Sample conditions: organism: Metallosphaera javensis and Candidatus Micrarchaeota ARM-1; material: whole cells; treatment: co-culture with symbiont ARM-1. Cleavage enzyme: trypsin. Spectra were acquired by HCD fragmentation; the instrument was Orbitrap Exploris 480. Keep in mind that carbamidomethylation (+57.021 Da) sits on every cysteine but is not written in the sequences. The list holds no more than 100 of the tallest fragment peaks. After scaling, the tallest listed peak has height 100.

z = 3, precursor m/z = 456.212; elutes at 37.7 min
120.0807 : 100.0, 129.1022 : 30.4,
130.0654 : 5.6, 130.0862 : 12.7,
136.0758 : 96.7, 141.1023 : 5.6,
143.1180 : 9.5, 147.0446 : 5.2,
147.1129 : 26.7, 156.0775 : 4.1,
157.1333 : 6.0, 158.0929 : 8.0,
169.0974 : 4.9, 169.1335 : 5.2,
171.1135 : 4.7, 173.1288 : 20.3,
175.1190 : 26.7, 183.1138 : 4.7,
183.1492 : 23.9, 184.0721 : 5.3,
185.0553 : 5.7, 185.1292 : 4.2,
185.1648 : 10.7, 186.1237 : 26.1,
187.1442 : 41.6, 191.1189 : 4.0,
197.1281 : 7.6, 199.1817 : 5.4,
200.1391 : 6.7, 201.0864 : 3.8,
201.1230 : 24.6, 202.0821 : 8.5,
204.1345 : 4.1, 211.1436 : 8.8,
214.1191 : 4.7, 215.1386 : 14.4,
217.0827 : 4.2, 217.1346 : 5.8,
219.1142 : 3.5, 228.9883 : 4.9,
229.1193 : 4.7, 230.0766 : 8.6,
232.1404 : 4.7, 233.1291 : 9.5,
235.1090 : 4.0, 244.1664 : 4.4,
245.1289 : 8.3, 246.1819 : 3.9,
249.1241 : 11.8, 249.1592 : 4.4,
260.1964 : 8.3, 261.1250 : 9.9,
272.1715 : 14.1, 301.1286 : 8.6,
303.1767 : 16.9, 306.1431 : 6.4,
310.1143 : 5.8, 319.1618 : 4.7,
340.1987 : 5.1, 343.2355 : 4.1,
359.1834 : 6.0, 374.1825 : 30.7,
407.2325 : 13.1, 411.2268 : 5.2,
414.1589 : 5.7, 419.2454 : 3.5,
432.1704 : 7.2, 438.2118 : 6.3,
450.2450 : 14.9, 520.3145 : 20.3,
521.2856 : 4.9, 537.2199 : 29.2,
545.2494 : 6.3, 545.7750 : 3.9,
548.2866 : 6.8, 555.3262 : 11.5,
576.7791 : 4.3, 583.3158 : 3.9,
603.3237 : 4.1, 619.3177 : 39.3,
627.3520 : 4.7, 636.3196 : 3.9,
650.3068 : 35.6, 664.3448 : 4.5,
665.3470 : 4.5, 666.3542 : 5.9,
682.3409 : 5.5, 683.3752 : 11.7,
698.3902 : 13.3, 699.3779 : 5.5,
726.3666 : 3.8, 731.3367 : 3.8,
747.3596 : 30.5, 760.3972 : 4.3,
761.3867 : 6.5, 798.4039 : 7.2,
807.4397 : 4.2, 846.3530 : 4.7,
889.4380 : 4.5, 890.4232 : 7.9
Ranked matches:
1. HYMIADDAFAGR, probability 99%
Bonds covered: 9 of 11 | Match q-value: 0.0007 | Measured neutral mass: 1365.614 Da | Residues the ladder does not order: H1-Y2, A5-D6
Fragment ions: {"175.1190": "y1", "232.1404": "y2", "303.1767": "y3", "450.2450": "y4", "521.2856": "y5", "636.3196": "y6", "301.1286": "b2", "432.1704": "b3", "545.2494": "b4", "846.3530": "b7", "158.0929": "y1-17", "414.1589": "b3-18", "120.0807": "imm F", "136.0758": "imm Y"}